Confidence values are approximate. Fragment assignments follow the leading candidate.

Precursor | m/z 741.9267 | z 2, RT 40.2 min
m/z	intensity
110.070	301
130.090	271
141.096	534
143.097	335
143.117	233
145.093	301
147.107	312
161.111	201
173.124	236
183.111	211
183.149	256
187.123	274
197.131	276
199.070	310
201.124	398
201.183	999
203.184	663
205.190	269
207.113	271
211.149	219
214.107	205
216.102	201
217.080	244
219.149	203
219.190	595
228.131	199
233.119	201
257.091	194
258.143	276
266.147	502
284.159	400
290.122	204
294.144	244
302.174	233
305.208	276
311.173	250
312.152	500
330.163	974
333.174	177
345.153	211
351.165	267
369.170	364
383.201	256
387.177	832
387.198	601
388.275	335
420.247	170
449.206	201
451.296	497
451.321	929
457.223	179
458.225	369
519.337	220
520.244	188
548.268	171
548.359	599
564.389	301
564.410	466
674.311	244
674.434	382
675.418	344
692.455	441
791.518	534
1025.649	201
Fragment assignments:
451.321	y1
564.410	y2
692.455	y3
791.518	y4
1025.649	y6
217.080	b2
330.163	b3
458.225	b5
199.070	b2-H2O
312.152	b3-H2O
369.170	b4-H2O
674.311	b7-H2O
302.174	a3
258.143	internal SLG
Matches:
#1 (+42.01)-SSLGASFVQIK(+304.21), probability 99%
Mods: acetylation on the N-terminus and an iTRAQ 8-plex tag on K11; Calculated monoisotopic mass: 1481.8396 Da; Precursor mass error: -0.5 ppm; Share of listed intensity explained: 27%; Source protein: Mitogen-activated protein kinase kinase kinase 20 (Map3k20, D4AE17); Taxon: Rattus norvegicus; Precursor neutral mass: 1481.839 Da

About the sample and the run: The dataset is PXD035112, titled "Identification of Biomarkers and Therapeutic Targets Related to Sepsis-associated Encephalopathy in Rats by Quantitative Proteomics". The sample originates from Rattus norvegicus. Recorded for this sample: strain: Sprague-Dawley; material: whole brain tissue; time: 24 h after surgery; mixed groups: cecal ligation and puncture sepsis and sham surgery. Proteins were proteolysed with trypsin. Mass spectrometer used: TripleTOF 5600.